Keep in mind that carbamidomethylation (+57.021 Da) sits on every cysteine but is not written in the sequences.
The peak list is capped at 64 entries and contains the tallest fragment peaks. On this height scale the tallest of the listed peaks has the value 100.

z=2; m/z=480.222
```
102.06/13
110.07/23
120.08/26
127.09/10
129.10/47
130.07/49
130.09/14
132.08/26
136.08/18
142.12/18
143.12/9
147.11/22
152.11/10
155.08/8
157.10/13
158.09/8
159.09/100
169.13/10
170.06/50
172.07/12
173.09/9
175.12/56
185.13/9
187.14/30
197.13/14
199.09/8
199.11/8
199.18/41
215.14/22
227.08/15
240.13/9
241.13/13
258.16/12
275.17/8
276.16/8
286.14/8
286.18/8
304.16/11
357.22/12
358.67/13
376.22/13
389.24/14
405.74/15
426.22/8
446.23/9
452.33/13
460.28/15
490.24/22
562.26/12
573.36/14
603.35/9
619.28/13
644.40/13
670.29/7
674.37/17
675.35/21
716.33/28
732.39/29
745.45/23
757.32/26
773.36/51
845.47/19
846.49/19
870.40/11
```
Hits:
1. WGPEWER (prob. 99%)
PTMs: none | Formula: C45H58N12O12 | Calculated monoisotopic mass: 958.4297 Da | Matched intensity: 26% | Bonds covered: 6 of 6 | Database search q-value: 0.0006 | From protein: Valine--tRNA ligase (valS, Q1LK19) | Position in protein: 21-27 | Organism: Cupriavidus metallidurans | Observed mass: 958.429 Da
Peak annotations:
102.06 imm E
158.09 y(1)-NH3
159.09 imm W
175.12 y(1)
304.16 y(2)
358.67 y(5)^2
490.24 y(3)
619.28 y(4)
716.33 y(5)
773.36 y(6)
Likely co-fragmented peptide: LTTALALEK, charge 2, m/z 480.29; its peaks: y(1) 147.11, b(2) 215.14, y(2) 276.16, y(3) 389.24, y(4) 460.28, y(5) 573.36, y(6) 644.40, y(7) 745.45, y(8) 846.49

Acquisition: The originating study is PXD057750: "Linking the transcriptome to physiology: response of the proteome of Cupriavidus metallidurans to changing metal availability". The sample derives from Cupriavidus metallidurans CH34. Recorded for this sample: medium: Tris-buffered mineral salt medium with sodium gluconate. The protease here was trypsin. The spectra come from Orbitrap Exploris 480, and fragmentation was by HCD.